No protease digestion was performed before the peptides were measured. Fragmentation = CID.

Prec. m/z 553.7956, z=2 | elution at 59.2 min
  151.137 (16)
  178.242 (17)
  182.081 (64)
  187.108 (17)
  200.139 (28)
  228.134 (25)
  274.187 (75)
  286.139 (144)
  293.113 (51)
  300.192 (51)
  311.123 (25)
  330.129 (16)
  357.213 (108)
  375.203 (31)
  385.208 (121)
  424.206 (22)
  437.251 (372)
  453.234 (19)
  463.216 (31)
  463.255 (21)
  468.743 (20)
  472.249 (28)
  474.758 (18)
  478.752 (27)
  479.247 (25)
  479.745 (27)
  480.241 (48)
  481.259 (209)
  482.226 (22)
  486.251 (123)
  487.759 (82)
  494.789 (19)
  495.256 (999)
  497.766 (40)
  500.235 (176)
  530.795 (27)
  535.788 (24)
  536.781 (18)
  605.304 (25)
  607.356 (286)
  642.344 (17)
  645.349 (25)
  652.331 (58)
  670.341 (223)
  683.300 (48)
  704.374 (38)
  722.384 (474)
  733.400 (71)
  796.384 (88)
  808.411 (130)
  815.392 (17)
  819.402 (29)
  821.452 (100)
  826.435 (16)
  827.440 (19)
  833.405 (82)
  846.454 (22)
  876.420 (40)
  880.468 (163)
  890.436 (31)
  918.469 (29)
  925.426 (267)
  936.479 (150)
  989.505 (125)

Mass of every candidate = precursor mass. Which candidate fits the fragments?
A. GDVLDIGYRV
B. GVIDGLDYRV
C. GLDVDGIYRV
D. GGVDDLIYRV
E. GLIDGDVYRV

C = GLDVDGIYRV. b and y ions matched to peaks: 10 for A, 8 for B, 14 for C, 6 for D and 8 for E.

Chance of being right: 99%
Matched peaks: 274.187: y2, 286.139: b3, 330.129: int DVD, 357.213: a4, 385.208: b4, 437.251: y3, 468.743: y8(2+), 482.226: b5-18, 486.251: b9-18(2+), 495.256: b9(2+), 500.235: b5, 607.356: y5, 642.344: a7, 652.331: b7-18, 670.341: b7, 704.374: y6-18, 722.384: y6, 815.392: b8-18, 821.452: y7, 833.405: b8, 918.469: y8-18, 936.479: y8, 989.505: b9